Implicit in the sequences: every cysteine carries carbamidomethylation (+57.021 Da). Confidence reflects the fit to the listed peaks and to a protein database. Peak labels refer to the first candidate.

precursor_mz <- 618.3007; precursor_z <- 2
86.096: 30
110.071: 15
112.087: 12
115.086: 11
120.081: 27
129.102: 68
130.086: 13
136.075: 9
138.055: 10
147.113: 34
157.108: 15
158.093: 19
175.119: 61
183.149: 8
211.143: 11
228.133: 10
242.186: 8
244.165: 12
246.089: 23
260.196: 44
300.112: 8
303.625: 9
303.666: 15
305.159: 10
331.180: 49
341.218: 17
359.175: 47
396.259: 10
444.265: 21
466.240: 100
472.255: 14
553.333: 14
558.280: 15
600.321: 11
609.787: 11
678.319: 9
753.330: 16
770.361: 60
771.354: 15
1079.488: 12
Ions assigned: imm(L/I) = 86.096, imm(R-NH3) = 112.087, imm(F) = 120.081, y1-H2O = 157.108, y1-NH3 = 158.093, y1 = 175.119, int(LP-CO) = 183.149, int(LP) = 211.143, b2-NH3 = 300.112, y2-NH3 = 305.159, y4 = 466.240, b4 = 558.280, parent-NH3^2+ = 609.787, y6 = 678.319, b6-NH3 = 753.330, b6 = 770.361, y9 = 1079.488
Putative IDs:
#1 RCQLPDGSFR (90%)
PTMs: only the fixed ones; Molecular formula: C51H82N18O16S; Monoisotopic mass: 1234.5877 Da; Backbone bonds with an ion: 4 of 9; Residues whose order the peaks leave open: C2-L4, P5-D6, G7-F9

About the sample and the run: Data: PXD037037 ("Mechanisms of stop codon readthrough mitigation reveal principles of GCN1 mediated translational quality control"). Species listed for the study: Caenorhabditis elegans and Homo sapiens. Proteins were cut into peptides with trypsin. The spectra come from Q Exactive HF, and fragmentation was by HCD.